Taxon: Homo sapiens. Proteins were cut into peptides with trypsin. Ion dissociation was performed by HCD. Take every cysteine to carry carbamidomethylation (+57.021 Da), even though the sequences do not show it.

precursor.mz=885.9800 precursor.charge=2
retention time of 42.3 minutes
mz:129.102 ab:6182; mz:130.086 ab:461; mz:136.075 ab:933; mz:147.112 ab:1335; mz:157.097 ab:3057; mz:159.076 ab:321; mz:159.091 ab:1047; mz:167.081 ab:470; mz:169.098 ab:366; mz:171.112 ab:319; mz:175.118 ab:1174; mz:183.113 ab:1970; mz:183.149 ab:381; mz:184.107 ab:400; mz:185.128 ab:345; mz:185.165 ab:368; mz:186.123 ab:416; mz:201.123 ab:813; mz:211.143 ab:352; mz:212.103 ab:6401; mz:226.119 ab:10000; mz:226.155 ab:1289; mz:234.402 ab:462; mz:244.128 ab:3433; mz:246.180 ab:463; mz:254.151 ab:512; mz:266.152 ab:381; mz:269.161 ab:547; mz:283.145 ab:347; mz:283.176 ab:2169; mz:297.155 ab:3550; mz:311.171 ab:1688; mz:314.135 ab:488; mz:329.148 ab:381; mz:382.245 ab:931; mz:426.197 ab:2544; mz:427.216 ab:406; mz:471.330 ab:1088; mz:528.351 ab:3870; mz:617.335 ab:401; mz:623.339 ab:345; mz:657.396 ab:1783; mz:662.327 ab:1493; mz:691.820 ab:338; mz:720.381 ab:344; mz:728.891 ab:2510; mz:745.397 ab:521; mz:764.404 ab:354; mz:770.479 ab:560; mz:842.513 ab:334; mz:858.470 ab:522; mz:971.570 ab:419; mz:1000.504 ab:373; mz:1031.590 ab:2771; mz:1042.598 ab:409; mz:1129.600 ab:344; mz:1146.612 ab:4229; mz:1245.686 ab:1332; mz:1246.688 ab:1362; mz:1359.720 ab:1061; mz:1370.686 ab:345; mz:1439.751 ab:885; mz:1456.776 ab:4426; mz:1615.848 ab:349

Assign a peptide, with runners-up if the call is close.
(carb)-ISAPNVDFNLEGPKVK
ID confidence: probable

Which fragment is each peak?
226.119 -> b2-H2O, 212.103 -> PN internal, 129.102 -> a1, 1456.776 -> y13, 1146.612 -> y10, 528.351 -> y5, 297.155 -> b3-H2O, 244.128 -> b2, 157.097 -> b1, 1031.590 -> y9, 426.197 -> PNVD internal, 728.891 -> y13^2, 283.176 -> GPK internal, 657.396 -> y6, 311.171 -> PNV internal, 1246.688 -> y11 isotope, 147.112 -> y1, 1245.686 -> y11, 226.155 -> PK internal, 471.330 -> y4, 1359.720 -> y12, 382.245 -> GPKV internal, 1439.751 -> y13-NH3, 770.479 -> y7, 246.180 -> y2, 130.086 -> y1-NH3, 184.107 -> PN-CO internal, 169.098 -> AP internal, 764.404 -> y14^2, 623.339 -> y11^2, 720.381 -> y13-NH3^2, 1129.600 -> y10-NH3, 159.076 -> SA internal

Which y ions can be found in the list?
y1, y2, y4, y5, y6, y7, y9, y10, y11, y12, y13 and y14.

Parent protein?
Neuroblast differentiation-associated protein AHNAK (AHNAK, Q09666), residues 5447 to 5462.

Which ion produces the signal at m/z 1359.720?
m/z 1359.720 is identified as y12, representing the last 12 residues (NVDFNLEGPKVK), charge 1+.